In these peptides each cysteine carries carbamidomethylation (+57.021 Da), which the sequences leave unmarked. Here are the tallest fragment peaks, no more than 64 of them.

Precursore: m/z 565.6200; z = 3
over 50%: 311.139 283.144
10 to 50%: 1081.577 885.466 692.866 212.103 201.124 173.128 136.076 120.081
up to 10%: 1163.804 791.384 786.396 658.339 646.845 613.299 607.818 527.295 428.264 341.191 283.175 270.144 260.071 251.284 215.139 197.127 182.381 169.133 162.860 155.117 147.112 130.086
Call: ISSN[+0.9840]PNPVVQMSVGHK
Conf.: 0.98
Modifications: deamidation on N4; Formula: C72H119N21O24S; Mass error: -4.5 ppm; Cleavages seen: 10 of 15; Taxon: Homo sapiens; Residues whose order the peaks leave open: S3-N4, P5-N6, P7-V8, S12-V13, G14-H15
Peak annotations: y1 +K (147.112); y3 +GH (341.191); y5 +SV (527.295); y6 +M (658.339); y7 +Q (786.396); y8 +V (885.466); y10 +PV (1081.577); y12^2+ +PN (646.845); y15^2+ +SSN[+0.9840] (791.384); b2 +IS (201.124); y1-NH3 (130.086); b3-H2O (270.144); a2 (173.128)

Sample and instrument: Sample source (organism): Homo sapiens. The protease here was trypsin. Method used for fragmentation: HCD.